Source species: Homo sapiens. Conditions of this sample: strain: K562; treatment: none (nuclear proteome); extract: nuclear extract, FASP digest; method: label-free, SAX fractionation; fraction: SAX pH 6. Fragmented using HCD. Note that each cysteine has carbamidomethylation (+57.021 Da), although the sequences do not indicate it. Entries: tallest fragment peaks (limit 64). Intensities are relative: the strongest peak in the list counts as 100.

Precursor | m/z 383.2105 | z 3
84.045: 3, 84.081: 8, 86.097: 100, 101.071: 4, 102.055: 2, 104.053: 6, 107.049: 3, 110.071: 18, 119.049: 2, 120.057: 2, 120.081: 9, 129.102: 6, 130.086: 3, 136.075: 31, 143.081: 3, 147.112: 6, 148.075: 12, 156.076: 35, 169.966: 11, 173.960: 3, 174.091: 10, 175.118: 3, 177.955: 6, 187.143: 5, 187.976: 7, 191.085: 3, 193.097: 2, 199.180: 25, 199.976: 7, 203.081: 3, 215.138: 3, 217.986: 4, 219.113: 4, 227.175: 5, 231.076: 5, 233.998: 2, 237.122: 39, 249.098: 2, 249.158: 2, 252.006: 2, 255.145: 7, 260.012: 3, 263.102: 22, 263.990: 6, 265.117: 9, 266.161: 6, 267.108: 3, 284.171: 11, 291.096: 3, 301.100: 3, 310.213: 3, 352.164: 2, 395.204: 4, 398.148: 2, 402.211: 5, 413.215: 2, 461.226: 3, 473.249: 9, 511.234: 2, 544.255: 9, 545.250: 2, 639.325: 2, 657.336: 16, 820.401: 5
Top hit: LITYLMEHK
Confidence: 0.99
Calculated mass: 1146.6107 Da | Precursor neutral mass: 1146.610 Da | Residues whose order the peaks leave open: none
Ions assigned:
m/z 84.045: E-H2O immonium
m/z 84.081: K-NH3 immonium
m/z 86.097: L/I immonium
m/z 102.055: E immonium
m/z 104.053: M immonium
m/z 110.071: H immonium
m/z 129.102: y1-H2O
m/z 130.086: y1-NH3
m/z 136.075: Y immonium
m/z 147.112: y1
m/z 187.143: internal-IT-CO
m/z 199.180: a2
m/z 215.138: internal-IT
m/z 227.175: b2
m/z 237.122: internal-TY-CO
m/z 249.098: internal-EH-H2O
m/z 265.117: internal-TY
m/z 266.161: y2-H2O
m/z 267.108: internal-EH
m/z 284.171: y2
m/z 310.213: b3-H2O
m/z 395.204: y3-H2O
m/z 398.148: internal-MEH
m/z 413.215: y3
m/z 461.226: y7++
m/z 511.234: internal-LMEH
m/z 544.255: y4
m/z 639.325: y5-H2O
m/z 657.336: y5
m/z 820.401: y6